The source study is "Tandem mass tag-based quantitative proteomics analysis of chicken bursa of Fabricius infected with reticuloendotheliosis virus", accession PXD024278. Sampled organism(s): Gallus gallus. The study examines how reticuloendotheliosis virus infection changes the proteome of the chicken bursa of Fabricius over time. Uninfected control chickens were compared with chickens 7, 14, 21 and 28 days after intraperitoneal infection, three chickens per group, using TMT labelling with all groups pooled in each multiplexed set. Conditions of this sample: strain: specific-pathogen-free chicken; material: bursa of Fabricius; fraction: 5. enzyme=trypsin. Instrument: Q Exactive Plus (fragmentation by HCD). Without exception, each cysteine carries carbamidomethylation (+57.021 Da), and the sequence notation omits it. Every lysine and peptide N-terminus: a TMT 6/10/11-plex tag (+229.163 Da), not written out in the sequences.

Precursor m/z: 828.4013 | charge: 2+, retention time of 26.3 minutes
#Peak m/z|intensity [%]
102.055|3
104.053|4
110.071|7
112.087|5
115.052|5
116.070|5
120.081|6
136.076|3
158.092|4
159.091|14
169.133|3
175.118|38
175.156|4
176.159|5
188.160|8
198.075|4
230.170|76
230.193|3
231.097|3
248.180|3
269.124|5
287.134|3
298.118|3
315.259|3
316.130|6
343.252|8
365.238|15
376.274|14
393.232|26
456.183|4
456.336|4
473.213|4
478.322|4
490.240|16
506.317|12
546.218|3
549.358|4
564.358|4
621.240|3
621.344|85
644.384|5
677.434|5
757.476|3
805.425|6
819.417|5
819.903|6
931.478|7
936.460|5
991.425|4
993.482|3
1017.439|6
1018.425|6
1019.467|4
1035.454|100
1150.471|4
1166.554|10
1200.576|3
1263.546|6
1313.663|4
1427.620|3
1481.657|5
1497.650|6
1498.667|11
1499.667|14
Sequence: YLDPSMTEWER (very strong, 99%)
Modifications: only the fixed ones
Elemental formula: C71[13C]4H111N16[15N]O23S
Calculated monoisotopic mass: 1654.7864 Da
Mass error: +1.0 ppm
Matched intensity: 72%
Bonds covered: 7 of 10
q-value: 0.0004
Protein: G-patch domain containing 1 (GPATCH1, A0A8V1A4T5)
Protein positions: 533-543
Stretches of unproven order: P4-S5, T7-E8, W9-E10
Interpreted peaks: [(102.055, "imm(E)"), (104.053, "imm(M)"), (112.087, "imm(R-17)"), (136.076, "imm(Y)"), (158.092, "y1-17"), (159.091, "imm(W)"), (175.118, "y1"), (230.170, "tag ion"), (231.097, "internal TE"), (287.134, "y2-17"), (298.118, "internal EW-18"), (316.130, "internal EW"), (365.238, "a1"), (393.232, "b1"), (473.213, "y3-17"), (478.322, "a2"), (490.240, "y3"), (506.317, "b2"), (546.218, "internal TEWE"), (621.344, "b3"), (805.425, "b5"), (936.460, "b6"), (1017.439, "y8-18"), (1018.425, "y8-17"), (1035.454, "y8"), (1150.471, "y9"), (1166.554, "b8"), (1263.546, "y10"), (1481.657, "b10")]